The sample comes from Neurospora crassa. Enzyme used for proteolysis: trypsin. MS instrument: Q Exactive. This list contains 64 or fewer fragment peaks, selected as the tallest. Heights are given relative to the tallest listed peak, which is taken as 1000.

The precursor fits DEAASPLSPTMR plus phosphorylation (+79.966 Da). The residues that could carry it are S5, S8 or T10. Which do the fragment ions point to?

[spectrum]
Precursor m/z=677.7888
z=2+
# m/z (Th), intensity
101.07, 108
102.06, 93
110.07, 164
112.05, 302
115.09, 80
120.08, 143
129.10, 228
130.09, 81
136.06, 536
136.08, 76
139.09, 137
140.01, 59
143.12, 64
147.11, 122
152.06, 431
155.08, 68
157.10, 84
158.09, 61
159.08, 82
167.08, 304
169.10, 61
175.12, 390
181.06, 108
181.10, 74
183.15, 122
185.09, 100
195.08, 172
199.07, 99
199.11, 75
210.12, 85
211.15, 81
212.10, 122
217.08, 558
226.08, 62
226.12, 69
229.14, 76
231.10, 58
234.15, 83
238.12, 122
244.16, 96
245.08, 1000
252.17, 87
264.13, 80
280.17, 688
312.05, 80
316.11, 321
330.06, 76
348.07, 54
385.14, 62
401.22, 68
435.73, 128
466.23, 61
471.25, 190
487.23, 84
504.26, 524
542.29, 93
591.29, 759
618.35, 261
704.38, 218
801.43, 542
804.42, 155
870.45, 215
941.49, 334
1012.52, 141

With the modification at S5, the peptide reads DEAAS(ph)PLSPTMR. Modification at S5 explains y5 at 591.29, y6 at 704.38 and y7 at 801.43; modification at S8 does not. y4 at 504.26, y5 at 591.29 and y7 at 801.43 can be explained by S5 but not by T10.

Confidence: 99%
Annotated peaks: {"175.12": "y1", "504.26": "y4", "591.29": "y5", "704.38": "y6", "801.43": "y7", "401.22": "y7++", "245.08": "b2", "316.11": "b3", "158.09": "y1-NH3", "487.23": "y4-NH3", "870.45": "y8-H3PO4", "435.73": "y8-H3PO4++", "941.49": "y9-H3PO4", "471.25": "y9-H3PO4++", "1012.52": "y10-H3PO4", "217.08": "a2", "157.10": "int SP-CO", "167.08": "int SP-H2O", "181.10": "int PT-H2O", "183.15": "int PL-CO", "185.09": "int SP", "199.11": "int PT", "211.15": "int PL", "102.06": "imm E"}